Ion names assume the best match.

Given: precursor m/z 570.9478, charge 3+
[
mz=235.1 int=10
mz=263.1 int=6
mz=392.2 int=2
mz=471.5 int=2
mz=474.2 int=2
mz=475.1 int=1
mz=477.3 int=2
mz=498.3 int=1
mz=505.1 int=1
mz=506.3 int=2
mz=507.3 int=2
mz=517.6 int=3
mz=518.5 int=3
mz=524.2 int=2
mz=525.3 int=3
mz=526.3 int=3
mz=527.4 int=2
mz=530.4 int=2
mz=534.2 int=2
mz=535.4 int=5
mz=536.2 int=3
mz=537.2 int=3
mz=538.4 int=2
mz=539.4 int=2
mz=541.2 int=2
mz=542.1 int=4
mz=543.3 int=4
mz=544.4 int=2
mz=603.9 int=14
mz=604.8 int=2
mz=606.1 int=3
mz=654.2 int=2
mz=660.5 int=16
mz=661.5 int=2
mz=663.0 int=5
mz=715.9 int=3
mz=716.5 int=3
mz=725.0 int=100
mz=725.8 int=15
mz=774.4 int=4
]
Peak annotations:
517.6 y8++
603.9 y10++ +TA
660.5 y11++ +L
725.0 y12++ +E
774.4 y13++ +V
263.1 b2+ +YV
392.2 b3+ +E
606.1 b5+ +LT
235.1 a2+
Match: YVELTASTEEERQR (prob. 99%)
Modified residues: none
Elemental formula: C71H115N21O28
Precursor mass error: -0.3 ppm
Matched intensity: 65%
Bond coverage: 6 of 13
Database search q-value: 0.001
Neutral mass: 1709.822 Da
Residues the ladder does not order: S7-R14

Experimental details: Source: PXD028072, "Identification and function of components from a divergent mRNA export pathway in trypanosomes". Organism(s): Trypanosoma cruzi Dm28c. Experimental condition: strain: Dm28c; genotype: wild type. Enzyme: trypsin. Acquisition was done on LTQ Orbitrap XL ETD. The fragment scans are low resolution (about ±0.5 m/z).